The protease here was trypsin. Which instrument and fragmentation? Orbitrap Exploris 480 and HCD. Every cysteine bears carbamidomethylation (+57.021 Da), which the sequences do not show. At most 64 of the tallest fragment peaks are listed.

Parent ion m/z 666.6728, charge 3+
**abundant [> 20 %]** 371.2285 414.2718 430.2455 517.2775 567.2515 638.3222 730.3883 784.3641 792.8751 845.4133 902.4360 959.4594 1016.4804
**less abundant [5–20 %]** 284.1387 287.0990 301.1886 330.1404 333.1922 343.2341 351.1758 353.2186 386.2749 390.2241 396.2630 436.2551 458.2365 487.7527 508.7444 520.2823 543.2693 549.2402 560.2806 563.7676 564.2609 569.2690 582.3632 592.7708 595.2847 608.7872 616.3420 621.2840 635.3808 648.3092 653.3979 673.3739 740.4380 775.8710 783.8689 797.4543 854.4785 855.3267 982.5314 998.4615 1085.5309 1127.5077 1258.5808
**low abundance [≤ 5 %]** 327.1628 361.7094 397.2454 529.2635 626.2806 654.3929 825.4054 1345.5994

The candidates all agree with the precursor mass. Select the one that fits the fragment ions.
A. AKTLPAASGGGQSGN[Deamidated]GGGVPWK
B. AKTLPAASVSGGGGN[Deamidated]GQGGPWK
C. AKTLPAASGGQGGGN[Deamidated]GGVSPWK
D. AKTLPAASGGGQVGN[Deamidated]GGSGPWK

C

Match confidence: high
Peak assignments: y2 = 333.19 | y3 = 430.25 | y4 = 517.28 | y5 = 616.34 | y6 = 673.37 | y7 = 730.39 | y8 = 845.41 | y9 = 902.44 | y10 = 959.46 | y11 = 1016.48 | y11^2 = 508.74 | y14 = 1258.58 | y18^2 = 792.88 | b3 = 301.19 | b4 = 414.27 | b6 = 582.36 | b7 = 653.40 | b8 = 740.44 | b9 = 797.45 | b10 = 854.48 | b11 = 982.53 | b12^2 = 520.28 | y11-H2O = 998.46 | y12-NH3 = 1127.51 | y12-H2O^2 = 563.77 | y12-NH3^2 = 564.26 | y13-NH3^2 = 592.77 | y14-NH3^2 = 621.28 | y18-H2O^2 = 783.87 | y18-NH3^2 = 784.36 | b4-H2O = 396.26 | b4-NH3 = 397.25 | b8-H2O^2 = 361.71 | b9-H2O^2 = 390.22 | a4 = 386.27 | int(PW) = 284.14 | int(GGGN[Deamidated]) = 287.10 | int(SGGQ) = 330.14 | int(KTL) = 343.23 | int(LPAA) = 353.22